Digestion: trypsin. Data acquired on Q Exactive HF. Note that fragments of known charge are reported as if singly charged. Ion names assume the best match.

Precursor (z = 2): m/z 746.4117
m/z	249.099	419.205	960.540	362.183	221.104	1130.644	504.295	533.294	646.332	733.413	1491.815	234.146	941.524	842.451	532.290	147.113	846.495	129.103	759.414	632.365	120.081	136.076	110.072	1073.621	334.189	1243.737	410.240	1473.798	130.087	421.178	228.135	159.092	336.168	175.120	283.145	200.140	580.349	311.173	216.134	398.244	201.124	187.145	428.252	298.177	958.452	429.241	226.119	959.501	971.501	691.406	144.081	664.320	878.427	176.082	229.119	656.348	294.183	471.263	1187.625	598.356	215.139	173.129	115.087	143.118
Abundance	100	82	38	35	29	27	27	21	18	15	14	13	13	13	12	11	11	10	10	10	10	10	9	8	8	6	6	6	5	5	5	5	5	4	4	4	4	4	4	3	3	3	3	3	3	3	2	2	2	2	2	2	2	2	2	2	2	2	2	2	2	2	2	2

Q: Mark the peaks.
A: y1 +K (147.113) | y2 +S (234.146) | y5 +IDA (533.294) | y6 +V (632.365) | y7 +T (733.413) | y8 +L (846.495) | y9 +N (960.540) | y10 +I (1073.621) | y11 +G (1130.644) | y12 +L (1243.737) | b2 +[Gln->pyro-Glu]-QH (249.099) | b3 +L (362.183) | b4 +G (419.205) | b5 +I (532.290) | b6 +N (646.332) | b7 +L (759.414) | y1-H2O (129.103) | y1-NH3 (130.087) | y2-H2O (216.134) | b8-H2O (842.451) | b9-H2O (941.524) | b9-H2O^2 (471.263) | a2 (221.104) | a3 (334.189) | a5 (504.295) | precursor (1491.815) | int TV-CO (173.129) | int LT-CO (187.145) | int IN-CO (200.140) | int TV (201.124) | int LT (215.139) | int IN (228.135) | int ID (229.119) | int LGIN (398.244) | int NLTV (428.252) | immonium H (110.072)

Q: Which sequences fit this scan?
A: {"[Gln->pyro-Glu]-QHLGINLTVIDASK": 0.99}

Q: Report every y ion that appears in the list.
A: y1, y2, y5, y6, y7, y8, y9, y10, y11 and y12.

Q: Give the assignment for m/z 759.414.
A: m/z 759.414 corresponds to b7, i.e. the first 7 residues (QHLGINL), charge 1+.